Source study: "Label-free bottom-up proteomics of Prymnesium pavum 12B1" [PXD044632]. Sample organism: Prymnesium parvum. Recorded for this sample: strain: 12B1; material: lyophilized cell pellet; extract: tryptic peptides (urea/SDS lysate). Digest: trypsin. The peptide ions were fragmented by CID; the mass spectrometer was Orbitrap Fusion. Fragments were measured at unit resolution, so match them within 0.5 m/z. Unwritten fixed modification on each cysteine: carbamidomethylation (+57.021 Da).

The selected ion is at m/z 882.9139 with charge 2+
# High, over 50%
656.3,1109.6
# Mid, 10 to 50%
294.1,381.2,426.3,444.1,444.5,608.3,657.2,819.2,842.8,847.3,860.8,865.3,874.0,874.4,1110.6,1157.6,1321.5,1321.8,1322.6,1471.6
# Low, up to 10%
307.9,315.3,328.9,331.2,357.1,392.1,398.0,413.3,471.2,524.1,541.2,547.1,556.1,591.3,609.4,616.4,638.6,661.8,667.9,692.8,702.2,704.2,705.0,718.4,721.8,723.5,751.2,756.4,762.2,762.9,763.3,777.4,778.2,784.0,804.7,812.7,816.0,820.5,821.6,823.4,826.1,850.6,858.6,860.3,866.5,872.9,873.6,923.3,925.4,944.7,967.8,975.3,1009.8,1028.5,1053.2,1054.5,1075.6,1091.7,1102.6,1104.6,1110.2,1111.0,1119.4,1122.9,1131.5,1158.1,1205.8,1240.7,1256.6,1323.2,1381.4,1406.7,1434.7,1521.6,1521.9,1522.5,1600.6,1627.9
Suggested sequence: DKSLPDPSTTDNAEFK
Match confidence: 99%
Modifications: none
Formula: C75H117N19O30
Precursor error: -4.6 ppm
Matched intensity: 37%
Cleavages seen: 9 of 15
Protein's organism: Prymnesium parvum
Order not fixed by the main ion series: D1-S3, P7-S8, N12-E14, F15-K16
Fragment assignments: 294.1 y2 | 331.2 b3 | 426.3 b4-H2O | 444.1 b4 | 471.2 b9++ | 524.1 b5-NH3 | 541.2 b5 | 591.3 y5-NH3 | 608.3 y5 | 656.3 b6 | 657.2 b6 iso1 | 723.5 y6 | 823.4 b8-NH3 | 874.0 prec-H2O++ | 925.4 y8 | 1109.6 y10 | 1157.6 b11 | 1321.5 y12 | 1434.7 y13 | 1471.6 b14 | 1600.6 b15-H2O